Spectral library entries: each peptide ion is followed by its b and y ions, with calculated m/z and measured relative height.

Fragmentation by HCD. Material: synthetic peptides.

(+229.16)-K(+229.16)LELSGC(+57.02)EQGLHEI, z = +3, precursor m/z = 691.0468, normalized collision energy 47
132.1019	5	y1
294.2177	26	b1 2+
350.7597	17	b2 2+
398.2034	18	y3
415.2810	100	b3 2+
471.8231	37	b4 2+
515.3391	41	b5 2+
543.8498	50	b6 2+
568.3090	2	y5
587.4281	26	b1
623.8651	55	b7 2+
688.3864	43	b8 2+
700.5121	9	b2
752.4157	15	b9 2+
780.9265	5	b10 2+
829.5547	22	b3
942.6389	9	b4
1029.6709	7	b5
1086.6923	6	b6
1246.7230	3	b7
1375.7655	4	b8

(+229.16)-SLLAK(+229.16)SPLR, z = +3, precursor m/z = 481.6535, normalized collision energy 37
175.1190	100	y1
288.2030	4	y2
317.2022	16	b1
385.2558	8	y3
415.2765	3	y5 2+
430.2863	36	b2
450.7950	11	y6 2+
472.2878	7	y4
486.3363	68	b5 2+
507.3371	16	y7 2+
529.8524	89	b6 2+
543.3704	32	b3
563.8791	19	y8 2+
578.3787	6	b7 2+
614.4075	14	b4
634.9208	53	b8 2+
829.5457	6	y5
900.5828	12	y6
1013.6669	6	y7

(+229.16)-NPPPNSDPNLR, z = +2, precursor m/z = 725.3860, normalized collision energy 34
175.1190	5	y1
344.2131	57	b1
441.2659	7	b2
456.7303	2	y8 2+
499.2987	100	y4
505.2567	11	y9 2+
553.7831	19	y10 2+
912.4534	3	y8
951.4733	24	b7
1009.5061	4	y9
1106.5588	16	y10

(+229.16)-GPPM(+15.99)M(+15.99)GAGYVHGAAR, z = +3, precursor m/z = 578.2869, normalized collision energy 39
175.1190	22	y1
246.1561	6	y2
256.1404	60	y5 2+
287.1917	51	b1
305.6746	16	y6 2+
317.1932	7	y3
374.2146	81	y4
384.2444	55	b2
387.2063	6	y7 2+
415.7170	15	y8 2+
451.2356	10	y9 2+
479.7463	7	y10 2+
481.2972	2	b3
511.2736	100	y5
553.2640	3	y11 2+
610.3420	51	y6
628.3326	48	b4
773.4053	19	y7
830.4268	76	y8
901.4639	19	y9
958.4854	27	y10
960.4481	8	b8
1105.5208	4	y11
1123.5114	2	b9

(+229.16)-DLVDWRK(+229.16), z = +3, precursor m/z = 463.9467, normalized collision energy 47
266.6920	5	y2 2+
345.1971	100	b1
359.7317	38	y3 2+
376.2757	42	y1
417.2452	1	y4 2+
458.2812	40	b2
523.3214	1	y6 2+
557.3496	12	b3
672.3766	20	b4
718.4562	1	y3

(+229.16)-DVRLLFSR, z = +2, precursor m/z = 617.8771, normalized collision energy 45
175.1190	100	y1
262.1510	11	y2
345.1971	55	b1
396.2480	3	y6 2+
409.2194	14	y3
413.7710	6	b5 2+
444.2656	16	b2
445.7822	75	y7 2+
487.3052	4	b6 2+
522.3035	18	y4
530.8213	4	b7 2+
600.3667	12	b3
635.3875	31	y5
713.4507	3	b4
890.5571	4	y7

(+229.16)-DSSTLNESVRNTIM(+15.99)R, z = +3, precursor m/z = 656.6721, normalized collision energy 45
175.1190	100	y1
322.1544	2	y2
345.1971	52	b1
432.2292	30	b2
519.2612	53	b3
620.3089	98	b4
659.8436	13	b10 2+
716.8651	9	b11 2+
733.3929	37	b5
767.3890	7	b12 2+
847.4359	24	b6
976.4785	11	b7
1063.5105	8	b8
1162.5789	3	b9

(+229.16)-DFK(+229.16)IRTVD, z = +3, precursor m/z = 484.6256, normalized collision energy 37
134.0448	11	y1
233.1132	7	y2
334.1609	2	y3
345.1971	40	b1
425.2654	100	b3 2+
480.8056	7	y6 2+
481.8074	47	b4 2+
490.2620	3	y4
492.2656	5	b2
554.3398	64	y7 2+
559.8580	5	b5 2+
603.3461	9	y5

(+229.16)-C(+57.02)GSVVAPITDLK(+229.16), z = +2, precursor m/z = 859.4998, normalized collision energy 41
376.2757	77	y1
390.2009	32	b1
447.2223	17	b2
458.2893	2	y6 2+
489.3598	83	y2
534.2543	92	b3
604.3867	14	y3
633.3228	100	b4
705.4344	25	y4
732.3912	87	b5
803.4283	59	b6
818.5185	3	y5
900.4811	3	b7
915.5712	44	y6
986.6083	18	y7
1013.5651	4	b8
1085.6768	7	y8
1229.6398	6	b10

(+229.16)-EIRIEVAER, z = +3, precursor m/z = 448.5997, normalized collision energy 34
175.1190	74	y1
304.1616	5	y2
314.7026	29	b3 2+
359.2128	50	b1
375.1987	26	y3
435.7660	42	b5 2+
472.2969	13	b2
474.2671	42	y4
485.3002	21	b6 2+
493.2931	100	y8 2+
520.8187	42	b7 2+
585.3400	61	b8 2+
603.3097	26	y5
716.3937	16	y6